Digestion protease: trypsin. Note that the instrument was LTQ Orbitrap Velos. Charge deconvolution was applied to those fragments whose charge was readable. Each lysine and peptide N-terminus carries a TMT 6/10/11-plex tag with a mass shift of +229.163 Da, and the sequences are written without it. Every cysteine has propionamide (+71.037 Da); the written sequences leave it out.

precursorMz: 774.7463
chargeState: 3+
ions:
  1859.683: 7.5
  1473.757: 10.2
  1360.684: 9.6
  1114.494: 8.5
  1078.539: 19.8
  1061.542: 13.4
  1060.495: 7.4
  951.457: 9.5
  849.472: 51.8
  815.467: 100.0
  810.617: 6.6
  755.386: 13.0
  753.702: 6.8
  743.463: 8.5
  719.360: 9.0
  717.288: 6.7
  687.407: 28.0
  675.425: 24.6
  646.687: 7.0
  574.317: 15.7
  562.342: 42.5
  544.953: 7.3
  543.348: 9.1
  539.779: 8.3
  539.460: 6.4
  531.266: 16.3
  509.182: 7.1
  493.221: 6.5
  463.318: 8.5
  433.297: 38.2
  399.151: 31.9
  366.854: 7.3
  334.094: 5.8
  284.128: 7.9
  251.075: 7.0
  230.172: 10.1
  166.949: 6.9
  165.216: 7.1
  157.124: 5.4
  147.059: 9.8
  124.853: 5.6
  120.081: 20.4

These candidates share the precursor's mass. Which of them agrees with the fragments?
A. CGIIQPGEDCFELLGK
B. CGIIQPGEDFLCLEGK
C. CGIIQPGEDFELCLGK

B, CGIIQPGEDFLCLEGK.

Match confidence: almost certain, 99%
Annotation:
120.081,immonium F
230.172,whole tag
399.151,int. PGED
433.297,y_2
562.342,y_3
574.317,b_3
675.425,y_4
687.407,b_4
815.467,b_5
849.472,y_5
1360.684,b_10
1473.757,b_11